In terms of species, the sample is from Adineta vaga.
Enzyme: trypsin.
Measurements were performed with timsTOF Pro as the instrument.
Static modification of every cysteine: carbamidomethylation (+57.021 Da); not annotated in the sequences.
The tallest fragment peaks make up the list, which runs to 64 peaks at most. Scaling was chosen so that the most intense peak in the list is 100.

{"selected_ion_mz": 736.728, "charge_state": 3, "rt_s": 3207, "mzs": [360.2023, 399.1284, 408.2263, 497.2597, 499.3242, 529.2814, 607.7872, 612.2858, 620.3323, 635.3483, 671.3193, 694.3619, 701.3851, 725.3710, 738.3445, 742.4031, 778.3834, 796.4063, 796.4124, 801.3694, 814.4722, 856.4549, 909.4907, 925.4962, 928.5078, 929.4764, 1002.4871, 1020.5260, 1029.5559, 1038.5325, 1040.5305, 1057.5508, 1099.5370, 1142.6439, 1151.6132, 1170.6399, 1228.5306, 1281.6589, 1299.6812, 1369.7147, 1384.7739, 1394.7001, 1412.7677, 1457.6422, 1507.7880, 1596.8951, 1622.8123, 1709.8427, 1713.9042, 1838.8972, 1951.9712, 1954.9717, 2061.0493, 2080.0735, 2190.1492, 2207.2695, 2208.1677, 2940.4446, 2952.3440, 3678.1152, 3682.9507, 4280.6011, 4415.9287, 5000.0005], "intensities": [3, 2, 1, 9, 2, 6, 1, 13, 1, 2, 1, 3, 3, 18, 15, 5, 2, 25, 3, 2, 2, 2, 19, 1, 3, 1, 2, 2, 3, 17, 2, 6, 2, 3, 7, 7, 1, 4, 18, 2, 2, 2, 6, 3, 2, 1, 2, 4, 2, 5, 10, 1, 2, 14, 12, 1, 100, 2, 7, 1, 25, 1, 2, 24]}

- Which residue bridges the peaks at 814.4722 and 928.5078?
  Observed 114.0356, residue mass 114.0429, matched to asparagine (N).

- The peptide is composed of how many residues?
  The peptide is 19 residues long.

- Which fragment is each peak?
  360.2023	y_3 +ANR
497.2597	y_4 +H
612.2858	y_5 +D
725.3710	y_6 +L
796.4063	y_7 +A
909.4907	y_8 +I
1038.5325	y_9 +E
1151.6132	y_10 +L
1394.7001	y_12 +NE
1507.7880	y_13 +I
1622.8123	y_14 +D
1709.8427	y_15 +S
1838.8972	y_16 +E
1951.9712	y_17 +L
2080.0735	y_18 +K
1040.5305	y_18^2
499.3242	b_4
701.3851	b_6 +SD
814.4722	b_7 +I
928.5078	b_8 +N
1057.5508	b_9 +E
529.2814	b_9^2
1170.6399	b_10 +L
1299.6812	b_11 +E
1412.7677	b_12 +I
742.4031	b_13^2 +A
1596.8951	b_14 +L
856.4549	b_15^2 +D
1020.5260	y_9-H2O
1281.6589	b_11-H2O
1029.5559	a_9
1142.6439	a_10
1384.7739	a_12
2208.1677	p

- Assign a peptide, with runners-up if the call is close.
  KKLESDINELEIALDHANR
Confidence: 99%